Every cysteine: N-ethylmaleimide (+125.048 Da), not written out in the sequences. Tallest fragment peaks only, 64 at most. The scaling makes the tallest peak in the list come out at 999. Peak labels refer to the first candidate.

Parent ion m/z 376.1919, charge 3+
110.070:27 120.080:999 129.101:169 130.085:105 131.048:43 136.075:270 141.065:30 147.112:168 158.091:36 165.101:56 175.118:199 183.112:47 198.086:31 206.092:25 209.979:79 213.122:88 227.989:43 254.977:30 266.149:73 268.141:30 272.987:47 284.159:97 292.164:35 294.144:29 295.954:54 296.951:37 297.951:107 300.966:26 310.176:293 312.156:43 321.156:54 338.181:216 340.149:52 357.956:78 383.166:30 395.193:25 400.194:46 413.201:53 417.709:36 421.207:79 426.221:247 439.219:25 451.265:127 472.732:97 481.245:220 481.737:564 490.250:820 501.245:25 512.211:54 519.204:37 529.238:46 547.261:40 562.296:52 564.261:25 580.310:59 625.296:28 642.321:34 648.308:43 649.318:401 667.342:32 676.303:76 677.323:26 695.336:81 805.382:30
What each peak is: {"y1 +R": 175.12, "y2 +Y": 338.18, "y3 +L": 451.27, "y4 +E": 580.31, "y5 +D": 695.34, "y6 2+ +R": 426.22, "y7 2+ +Q": 490.25, "b4": 547.26, "b5 +E": 676.30, "b6 2+ +L": 395.19, "y1-NH3": 158.09, "y2-NH3": 321.16, "y4-H2O": 562.30, "y5-H2O": 677.32, "y6-NH3 2+": 417.71, "y7-H2O 2+": 481.25, "y7-NH3 2+": 481.74, "a5": 648.31, "int. QRD": 400.19, "int. QRDE": 529.24, "imm(F)": 120.08, "imm(Y)": 136.08}
Putative peptide: FQRDELYR - 99%
Modifications: none
Formula: C50H75N15O15
Calculated mass: 1125.5567 Da
Explained intensity: 60%
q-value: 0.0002

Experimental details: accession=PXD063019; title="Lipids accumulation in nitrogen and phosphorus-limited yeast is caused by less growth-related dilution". Species listed for the study: Yarrowia lipolytica and Rhodotorula toruloides. Recorded for this sample: strain: IFO0880; material: cells; method: label-free data-dependent acquisition, Orbitrap Fusion Lumos. The proteins were cleaved with trypsin. Fragmentation = HCD.